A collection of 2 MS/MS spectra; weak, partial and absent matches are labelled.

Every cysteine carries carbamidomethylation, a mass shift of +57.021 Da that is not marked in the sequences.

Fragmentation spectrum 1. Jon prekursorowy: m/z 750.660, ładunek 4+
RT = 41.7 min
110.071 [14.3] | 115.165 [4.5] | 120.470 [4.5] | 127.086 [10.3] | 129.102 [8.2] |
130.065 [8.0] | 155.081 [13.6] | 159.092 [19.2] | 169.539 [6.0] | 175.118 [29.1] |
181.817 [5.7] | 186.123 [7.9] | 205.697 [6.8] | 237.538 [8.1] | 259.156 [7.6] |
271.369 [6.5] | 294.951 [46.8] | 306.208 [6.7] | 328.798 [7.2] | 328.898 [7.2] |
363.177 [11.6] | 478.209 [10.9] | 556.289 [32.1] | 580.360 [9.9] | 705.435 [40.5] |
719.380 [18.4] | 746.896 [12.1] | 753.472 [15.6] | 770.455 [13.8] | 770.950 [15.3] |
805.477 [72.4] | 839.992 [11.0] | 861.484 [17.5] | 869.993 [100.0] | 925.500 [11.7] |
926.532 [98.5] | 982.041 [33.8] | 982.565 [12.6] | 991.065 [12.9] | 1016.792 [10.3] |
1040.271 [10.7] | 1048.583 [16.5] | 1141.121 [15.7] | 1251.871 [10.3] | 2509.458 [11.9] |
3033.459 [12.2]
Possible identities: {"GPAHDKLWNQ(deam)LEAEIHLHRHKTVIR": "45%", "GPAHDKLWNQLEAEIHLHRHKTVIR at M+1": "40%", "GPAHDKLWN(deam)QLEAEIHLHRHKTVIR": "10%"}
Ions assigned (top candidate): {"imm H": 110.07, "a2": 127.09, "b2": 155.08, "imm W": 159.09, "y1": 175.12, "b4": 363.18, "b5": 478.21, "y9++": 580.36, "y11++": 705.44, "b7": 719.38, "y6": 753.47, "y13++": 805.48, "y14-NH3++": 861.48, "y14++": 869.99, "y22+++": 925.50, "y15++": 926.53, "y16-H2O++": 982.04, "y16++": 991.07, "y18++": 1141.12}

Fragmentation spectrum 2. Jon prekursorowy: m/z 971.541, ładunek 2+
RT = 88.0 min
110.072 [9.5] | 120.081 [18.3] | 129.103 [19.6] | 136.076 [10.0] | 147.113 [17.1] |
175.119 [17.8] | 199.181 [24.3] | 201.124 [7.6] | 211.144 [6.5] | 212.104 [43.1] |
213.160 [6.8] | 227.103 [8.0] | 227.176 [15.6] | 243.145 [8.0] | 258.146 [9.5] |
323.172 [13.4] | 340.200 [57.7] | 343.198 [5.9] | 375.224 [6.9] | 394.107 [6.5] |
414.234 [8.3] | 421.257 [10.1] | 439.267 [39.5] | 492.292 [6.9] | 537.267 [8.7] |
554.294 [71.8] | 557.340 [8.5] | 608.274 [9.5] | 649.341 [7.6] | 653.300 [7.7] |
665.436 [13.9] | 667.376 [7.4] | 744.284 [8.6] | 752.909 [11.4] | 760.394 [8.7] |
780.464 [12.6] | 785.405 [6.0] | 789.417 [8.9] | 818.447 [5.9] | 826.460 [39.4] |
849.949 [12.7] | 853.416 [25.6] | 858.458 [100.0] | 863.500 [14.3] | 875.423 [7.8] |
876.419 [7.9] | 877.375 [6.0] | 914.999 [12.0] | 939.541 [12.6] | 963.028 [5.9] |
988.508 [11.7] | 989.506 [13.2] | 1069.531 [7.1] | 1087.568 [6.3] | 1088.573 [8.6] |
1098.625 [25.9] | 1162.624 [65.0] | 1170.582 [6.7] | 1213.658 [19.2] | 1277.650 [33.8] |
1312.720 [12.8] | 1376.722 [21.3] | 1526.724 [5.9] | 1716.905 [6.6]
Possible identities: {"ILPNKVDPLVSLMM(ox)VEK": "55%", "ILPNKVDPLVSLM(ox)MVEK": "45%"}
Positional isomers that this scan does not fully resolve.
Ions assigned (top candidate): {"y1-H2O": 129.10, "y1": 147.11, "a2": 199.18, "SL internal": 201.12, "LP internal": 211.14, "PN internal": 212.10, "LV internal": 213.16, "b2": 227.18, "NK internal": 243.15, "y2-H2O": 258.15, "PNK internal": 340.20, "KVD internal": 343.20, "y3": 375.22, "PNKV internal": 439.27, "PNKVD internal": 554.29, "y5": 653.30, "b6": 665.44, "y13++": 752.91, "b7": 780.46, "y7-CH4SO": 789.42, "y15-CH4SO++": 826.46, "y15-NH3++": 849.95, "y7": 853.42, "y15++": 858.46, "y16++": 915.00, "p-CH4SO++": 939.54, "p-NH3++": 963.03, "y10-CH4SO": 1098.63, "y10": 1162.62, "y11-CH4SO": 1213.66, "y11": 1277.65, "y12-CH4SO": 1312.72, "y12": 1376.72}

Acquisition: Material from Homo sapiens was analysed. enzyme=trypsin. These are HCD spectra.